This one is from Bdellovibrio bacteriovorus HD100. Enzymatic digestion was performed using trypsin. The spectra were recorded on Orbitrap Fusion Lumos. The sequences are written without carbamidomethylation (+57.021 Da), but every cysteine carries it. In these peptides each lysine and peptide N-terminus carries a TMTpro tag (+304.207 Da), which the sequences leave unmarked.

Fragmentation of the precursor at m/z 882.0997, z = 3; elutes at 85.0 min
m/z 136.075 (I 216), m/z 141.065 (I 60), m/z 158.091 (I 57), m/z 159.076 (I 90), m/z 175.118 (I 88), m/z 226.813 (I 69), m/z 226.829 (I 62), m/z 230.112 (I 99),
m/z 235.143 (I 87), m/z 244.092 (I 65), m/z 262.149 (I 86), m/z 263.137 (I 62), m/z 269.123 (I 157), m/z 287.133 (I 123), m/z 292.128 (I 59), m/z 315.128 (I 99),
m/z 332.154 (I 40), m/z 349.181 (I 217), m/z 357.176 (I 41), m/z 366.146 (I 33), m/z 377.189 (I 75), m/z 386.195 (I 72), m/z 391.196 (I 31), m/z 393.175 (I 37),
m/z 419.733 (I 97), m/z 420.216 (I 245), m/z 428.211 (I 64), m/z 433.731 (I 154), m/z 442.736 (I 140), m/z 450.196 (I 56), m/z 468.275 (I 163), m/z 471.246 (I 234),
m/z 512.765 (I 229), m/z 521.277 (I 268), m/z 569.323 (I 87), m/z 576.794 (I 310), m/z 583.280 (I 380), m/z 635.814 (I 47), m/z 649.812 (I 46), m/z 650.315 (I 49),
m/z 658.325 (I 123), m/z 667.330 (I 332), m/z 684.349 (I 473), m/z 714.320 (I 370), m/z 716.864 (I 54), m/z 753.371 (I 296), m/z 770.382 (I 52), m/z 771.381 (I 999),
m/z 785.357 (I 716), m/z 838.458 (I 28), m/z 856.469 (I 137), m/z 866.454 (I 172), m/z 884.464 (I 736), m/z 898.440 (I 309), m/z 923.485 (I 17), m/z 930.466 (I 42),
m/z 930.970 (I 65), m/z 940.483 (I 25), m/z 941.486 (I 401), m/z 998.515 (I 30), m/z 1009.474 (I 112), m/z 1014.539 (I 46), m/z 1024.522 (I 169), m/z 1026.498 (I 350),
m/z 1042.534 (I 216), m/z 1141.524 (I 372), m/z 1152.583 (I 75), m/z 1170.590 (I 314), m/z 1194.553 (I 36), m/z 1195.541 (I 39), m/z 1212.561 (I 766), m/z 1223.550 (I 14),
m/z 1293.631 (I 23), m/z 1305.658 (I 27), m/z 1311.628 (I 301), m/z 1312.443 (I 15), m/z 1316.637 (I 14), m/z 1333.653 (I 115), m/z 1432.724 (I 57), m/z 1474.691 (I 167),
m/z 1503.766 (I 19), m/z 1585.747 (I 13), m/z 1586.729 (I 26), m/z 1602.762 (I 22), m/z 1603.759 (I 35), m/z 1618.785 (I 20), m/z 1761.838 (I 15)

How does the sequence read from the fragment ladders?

With m/z 882.0997 and charge 3+, the precursor has a neutral mass of 2643.277 Da.

Reading the y ions from the C-terminus, with water plus a proton (19.018) as the start:
y1 175.118: +156.100 = R
y2 262.149: +87.031 = S
y3 349.181: +87.032 = S
y4 420.216: +71.035 = A
y5 583.280: +163.064 = Y
y6 714.320: +131.040 = M
y7 785.357: +71.037 = A
y8 898.440: +113.083 = L/I
y9 1026.498: +128.058 = Q
y10 1141.524: +115.026 = D
y11 1212.561: +71.037 = A
y12 1311.628: +99.067 = V
y13 1474.691: +163.063 = Y
y14 1602.762: +128.071 = Q
From the last y ion to the whole peptide (MH+): 1041.52 = a gap, not read here

The b ions, taken from the N-terminus, build up from a proton (1.007):
b1 468.275: +467.268 = Y with the terminal +304.21
b2 569.323: +101.048 = T
b3 684.349: +115.026 = D
b4 771.381: +87.032 = S
b5 884.464: +113.083 = L/I
b6 941.486: +57.022 = G
b7 1042.534: +101.048 = T
b8 1170.590: +128.056 = Q
b9 1333.653: +163.063 = Y
b10 1432.724: +99.071 = V
b11 1503.766: +71.042 = A
b12 1618.785: +115.019 = D

The matched sequence, YTDSIGTQYVADQLAMYASSR, has a theoretical mass of 2643.281 Da. Caveat: nothing in these steps tells L from I.

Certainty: 99%
Ions assigned:
imm(Y) 136.075
GT-H2O internal 141.065
y1-NH3 158.091
GT internal 159.076
y1 175.118
TQ internal 230.112
YV-CO internal 235.143
DQ internal 244.092
y2 262.149
YV internal 263.137
GTQ-H2O internal 269.123
GTQ internal 287.133
QY internal 292.128
ADQ internal 315.128
y3-NH3 332.154
y3 349.181
DQL internal 357.176
AMY internal 366.146
QYV internal 391.196
TQY internal 393.175
y4 420.216
ADQL internal 428.211
GTQY internal 450.196
b1 468.275
b2 569.323
y5 583.280
b3 684.349
y6 714.320
b4-H2O 753.371
b4 771.381
y7 785.357
a5 856.469
b5-H2O 866.454
b5 884.464
y8 898.440
b6 941.486
y9-NH3 1009.474
a7 1014.539
b7-H2O 1024.522
y9 1026.498
b7 1042.534
y10 1141.524
b8-H2O 1152.583
b8 1170.590
y11-H2O 1194.553
y11-NH3 1195.541
y11 1212.561
a9 1305.658
y12 1311.628
b9-NH3 1316.637
b9 1333.653
b10 1432.724
y13 1474.691
b11 1503.766
y14 1602.762
y14 M+1 1603.759
b12 1618.785